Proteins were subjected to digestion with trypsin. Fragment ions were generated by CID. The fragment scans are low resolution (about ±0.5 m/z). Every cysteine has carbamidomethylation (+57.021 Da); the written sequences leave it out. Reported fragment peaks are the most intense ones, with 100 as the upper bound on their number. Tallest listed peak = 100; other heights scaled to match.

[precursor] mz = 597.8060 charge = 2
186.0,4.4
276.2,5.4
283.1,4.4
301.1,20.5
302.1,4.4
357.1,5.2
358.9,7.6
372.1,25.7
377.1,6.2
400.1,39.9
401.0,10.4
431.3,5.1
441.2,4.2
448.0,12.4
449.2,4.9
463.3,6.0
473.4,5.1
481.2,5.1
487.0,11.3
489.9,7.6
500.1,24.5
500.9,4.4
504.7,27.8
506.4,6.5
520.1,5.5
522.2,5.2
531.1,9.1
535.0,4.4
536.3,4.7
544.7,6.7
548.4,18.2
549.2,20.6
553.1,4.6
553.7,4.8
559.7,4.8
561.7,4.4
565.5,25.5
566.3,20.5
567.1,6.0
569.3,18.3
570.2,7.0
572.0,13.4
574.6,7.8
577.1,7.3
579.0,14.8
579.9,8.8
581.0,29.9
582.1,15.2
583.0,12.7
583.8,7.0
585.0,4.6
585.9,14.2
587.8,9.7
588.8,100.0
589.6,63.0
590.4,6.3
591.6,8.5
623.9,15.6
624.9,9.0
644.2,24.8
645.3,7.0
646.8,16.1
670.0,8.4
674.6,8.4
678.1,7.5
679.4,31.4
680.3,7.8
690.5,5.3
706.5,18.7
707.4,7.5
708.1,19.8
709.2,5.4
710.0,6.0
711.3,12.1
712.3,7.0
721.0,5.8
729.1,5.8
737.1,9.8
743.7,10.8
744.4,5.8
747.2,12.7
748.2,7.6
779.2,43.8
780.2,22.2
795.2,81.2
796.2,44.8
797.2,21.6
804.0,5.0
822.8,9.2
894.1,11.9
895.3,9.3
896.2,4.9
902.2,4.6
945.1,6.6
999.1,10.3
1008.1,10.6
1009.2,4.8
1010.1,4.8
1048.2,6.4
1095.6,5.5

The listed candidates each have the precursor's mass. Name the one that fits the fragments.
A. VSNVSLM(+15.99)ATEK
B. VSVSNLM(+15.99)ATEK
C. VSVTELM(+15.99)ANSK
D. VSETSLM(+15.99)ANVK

A, which is VSNVSLM(+15.99)ATEK.

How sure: very strong
Assigned peaks:
276.2,y2
283.1,b3-H2O
301.1,b3
372.1,a4
377.1,y3
400.1,b4
401.0,b4+i
448.0,y4
449.2,y4+i
487.0,b5
504.7,y9(2+)
548.4,y10(2+)
577.1,y5-H2O
588.8,precursor-H2O(2+)
589.6,precursor-NH3(2+)
708.1,y6
709.2,y6+i
747.2,b7
748.2,b7+i
795.2,y7
796.2,y7+i
894.1,y8